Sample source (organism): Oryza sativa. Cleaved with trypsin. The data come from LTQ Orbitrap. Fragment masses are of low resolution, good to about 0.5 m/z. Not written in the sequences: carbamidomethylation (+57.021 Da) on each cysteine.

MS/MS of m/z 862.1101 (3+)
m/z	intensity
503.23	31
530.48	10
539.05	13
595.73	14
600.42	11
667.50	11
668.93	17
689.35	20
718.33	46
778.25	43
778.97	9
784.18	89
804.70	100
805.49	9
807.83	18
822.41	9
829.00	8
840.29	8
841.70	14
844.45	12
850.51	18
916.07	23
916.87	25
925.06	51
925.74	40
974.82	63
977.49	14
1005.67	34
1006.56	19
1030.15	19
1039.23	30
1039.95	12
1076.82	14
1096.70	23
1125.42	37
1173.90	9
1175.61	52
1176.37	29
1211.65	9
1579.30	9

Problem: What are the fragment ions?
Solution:
mz,ion
530.48,y5
667.50,y6 +H
1005.67,y9 +PQI
503.23,y9^2+
1076.82,y10 +A
539.05,y10^2+
595.73,y11^2+ +L
668.93,y12^2+ +F
804.70,y15^2+ +GDV
925.06,y17^2+ +QL
974.82,y18^2+ +V
1039.23,y19^2+ +E
1096.70,y20^2+ +D
1125.42,y21^2+ +G
1175.61,y22^2+ +T
784.18,y22^3+
977.49,b9
916.07,y17-H2O^2+
1030.15,y19-H2O^2+
689.35,b13-H2O^2+
718.33,y13^2+ or b7-H2O
1006.56,y9 isotope

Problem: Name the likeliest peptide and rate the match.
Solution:
  YATGDEVQLGDVFLAPQIHAGINR	firm, 99%